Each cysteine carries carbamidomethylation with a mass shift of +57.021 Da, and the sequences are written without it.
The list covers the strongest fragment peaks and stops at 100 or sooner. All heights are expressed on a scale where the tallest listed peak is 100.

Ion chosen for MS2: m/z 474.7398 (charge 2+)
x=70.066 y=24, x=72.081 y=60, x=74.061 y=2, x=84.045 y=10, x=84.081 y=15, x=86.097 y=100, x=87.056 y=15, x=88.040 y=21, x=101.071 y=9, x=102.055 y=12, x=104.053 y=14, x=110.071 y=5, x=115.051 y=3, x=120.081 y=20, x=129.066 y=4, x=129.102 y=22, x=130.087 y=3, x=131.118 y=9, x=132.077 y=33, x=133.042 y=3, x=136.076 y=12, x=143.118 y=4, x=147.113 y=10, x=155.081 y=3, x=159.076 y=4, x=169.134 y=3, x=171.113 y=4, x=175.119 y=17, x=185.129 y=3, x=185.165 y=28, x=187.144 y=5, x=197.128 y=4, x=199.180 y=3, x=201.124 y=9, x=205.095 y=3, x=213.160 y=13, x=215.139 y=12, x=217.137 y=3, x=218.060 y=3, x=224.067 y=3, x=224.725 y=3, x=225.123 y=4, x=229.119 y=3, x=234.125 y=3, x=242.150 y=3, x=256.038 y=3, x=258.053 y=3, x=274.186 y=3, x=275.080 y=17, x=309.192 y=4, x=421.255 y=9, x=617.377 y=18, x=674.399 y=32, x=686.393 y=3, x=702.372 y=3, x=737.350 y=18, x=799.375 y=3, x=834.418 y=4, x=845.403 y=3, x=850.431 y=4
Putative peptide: NCGPVFVR 99%
Formula: C41H65N13O11S
Calculated mass: 947.4647 Da
Precursor mass error: +0.3 ppm
Matched intensity: 34%
Backbone bonds with an ion: 6 of 7
Protein: Ascorbate peroxidase (ApxS, B8C590)
Location: 24-31
Observed mass: 947.465 Da
Annotation: 175.119 (y1), 274.186 (y2), 421.255 (y3), 617.377 (y5), 309.192 (y5 2+), 674.399 (y6), 834.418 (y7), 275.080 (b2), 258.053 (b2-NH3), 87.056 (a1), 70.066 (immonium P), 72.081 (immonium V), 120.081 (immonium F), 133.042 (immonium C(cam))

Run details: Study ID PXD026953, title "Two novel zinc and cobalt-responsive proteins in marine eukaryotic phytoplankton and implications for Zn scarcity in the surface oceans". Log-phase biomass pooled from duplicate cultures; SDS/HEPES lysis, DTT/iodoacetamide, magnetic bead (SP3-like) cleanup, overnight trypsin digestion; reverse-phase LC-MS/MS on a Q Exactive, technical triplicate injections, spectral counting. Experimental condition: organism: Thalassiosira pseudonana; strain: CCMP1335; material: whole cells; treatment: zinc added (no cobalt); time: log phase; medium: EDTA-buffered trace metal seawater medium. Protease: trypsin. Analysis was carried out on Q Exactive.